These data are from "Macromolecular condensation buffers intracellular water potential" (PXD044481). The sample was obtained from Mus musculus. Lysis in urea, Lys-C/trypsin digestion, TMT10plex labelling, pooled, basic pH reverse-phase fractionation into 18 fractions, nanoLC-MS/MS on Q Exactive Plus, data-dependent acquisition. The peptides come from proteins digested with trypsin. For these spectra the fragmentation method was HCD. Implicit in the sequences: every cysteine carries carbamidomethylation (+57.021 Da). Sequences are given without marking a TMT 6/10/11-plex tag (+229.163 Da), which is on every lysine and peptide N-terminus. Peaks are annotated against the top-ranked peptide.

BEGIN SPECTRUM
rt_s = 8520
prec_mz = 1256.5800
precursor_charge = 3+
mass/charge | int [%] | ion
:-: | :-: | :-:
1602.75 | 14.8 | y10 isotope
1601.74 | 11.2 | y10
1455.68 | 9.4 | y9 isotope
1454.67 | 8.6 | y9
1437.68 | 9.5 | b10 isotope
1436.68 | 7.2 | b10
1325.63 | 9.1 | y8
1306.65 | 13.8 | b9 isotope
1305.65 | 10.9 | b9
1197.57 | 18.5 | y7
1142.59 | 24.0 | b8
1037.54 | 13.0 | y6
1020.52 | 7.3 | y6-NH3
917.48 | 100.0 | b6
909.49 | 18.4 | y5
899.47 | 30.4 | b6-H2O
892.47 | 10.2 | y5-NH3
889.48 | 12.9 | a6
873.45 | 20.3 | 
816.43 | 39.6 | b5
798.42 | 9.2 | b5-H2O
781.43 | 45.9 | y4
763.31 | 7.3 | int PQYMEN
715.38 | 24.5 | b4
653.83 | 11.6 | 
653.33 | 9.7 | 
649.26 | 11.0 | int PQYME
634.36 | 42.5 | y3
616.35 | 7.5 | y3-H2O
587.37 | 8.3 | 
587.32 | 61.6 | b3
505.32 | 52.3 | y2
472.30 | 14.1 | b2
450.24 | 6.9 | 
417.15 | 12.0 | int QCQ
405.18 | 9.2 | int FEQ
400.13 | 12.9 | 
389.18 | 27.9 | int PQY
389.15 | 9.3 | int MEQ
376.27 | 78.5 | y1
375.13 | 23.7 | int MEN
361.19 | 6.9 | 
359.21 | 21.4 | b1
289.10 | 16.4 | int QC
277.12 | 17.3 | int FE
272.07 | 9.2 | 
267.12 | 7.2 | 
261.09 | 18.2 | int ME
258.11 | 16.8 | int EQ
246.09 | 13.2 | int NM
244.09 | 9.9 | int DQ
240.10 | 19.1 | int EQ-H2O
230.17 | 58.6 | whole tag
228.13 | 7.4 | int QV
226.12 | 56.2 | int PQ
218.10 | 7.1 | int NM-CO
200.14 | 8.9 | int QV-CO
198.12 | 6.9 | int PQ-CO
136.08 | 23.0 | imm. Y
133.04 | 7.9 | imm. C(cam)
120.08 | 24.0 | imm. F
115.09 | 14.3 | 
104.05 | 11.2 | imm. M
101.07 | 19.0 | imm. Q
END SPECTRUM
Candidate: ELDQTTPQYMENMEQVFEQCQQFEEK, almost certain
Elemental formula: C156[13C]8H249N37[15N]2O56S3
Monoisotopic mass: 3766.7207 Da
Bonds covered: 19 of 25
Protein: Protein kinase C and casein kinase substrate in neurons protein 2 (Pacsin2, Q9WVE8)
Location: 214-239
Measured neutral mass: 3766.718 Da
Order not fixed by the main ion series: P7-Q8, E11-V16